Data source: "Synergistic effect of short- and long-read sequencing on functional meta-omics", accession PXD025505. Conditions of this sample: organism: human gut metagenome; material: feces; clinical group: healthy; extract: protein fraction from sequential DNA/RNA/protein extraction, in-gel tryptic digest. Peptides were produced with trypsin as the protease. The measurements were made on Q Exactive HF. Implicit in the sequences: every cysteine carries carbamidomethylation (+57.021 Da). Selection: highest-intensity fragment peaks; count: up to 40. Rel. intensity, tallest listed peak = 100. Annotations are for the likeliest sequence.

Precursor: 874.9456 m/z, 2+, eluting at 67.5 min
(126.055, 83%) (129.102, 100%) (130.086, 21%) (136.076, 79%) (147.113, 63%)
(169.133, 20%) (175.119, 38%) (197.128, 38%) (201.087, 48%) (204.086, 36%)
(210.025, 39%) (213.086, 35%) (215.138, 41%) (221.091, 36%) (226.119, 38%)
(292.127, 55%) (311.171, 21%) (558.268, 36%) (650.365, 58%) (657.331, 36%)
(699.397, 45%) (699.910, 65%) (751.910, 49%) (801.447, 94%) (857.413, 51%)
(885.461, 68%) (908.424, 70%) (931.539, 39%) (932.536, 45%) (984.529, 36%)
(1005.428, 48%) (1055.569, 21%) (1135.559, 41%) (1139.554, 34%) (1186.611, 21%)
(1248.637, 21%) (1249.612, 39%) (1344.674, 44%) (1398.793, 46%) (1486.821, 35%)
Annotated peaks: 129.102 [y1-H2O+], 130.086 [y1-NH3+], 136.076 [immonium Y], 147.113 [y1+], 221.091 [b2+], 292.127 [b3+], 699.397 [y7+], 885.461 [y9+], 984.529 [y10+], 1055.569 [y11+], 1186.611 [y12+], 1344.674 [y14+]
Call: YGALGTMAVGEGGPELVK
Probability correct: 0.99
Mods: none
Formula: C77H125N19O25S
Calculated mass: 1747.8815 Da
Matched intensity: 32%
Cleavages seen: 9 of 17
Observed mass: 1747.877 Da
Order taken from the database: Y1-G2, G5-T6, G10-E11, G12-V17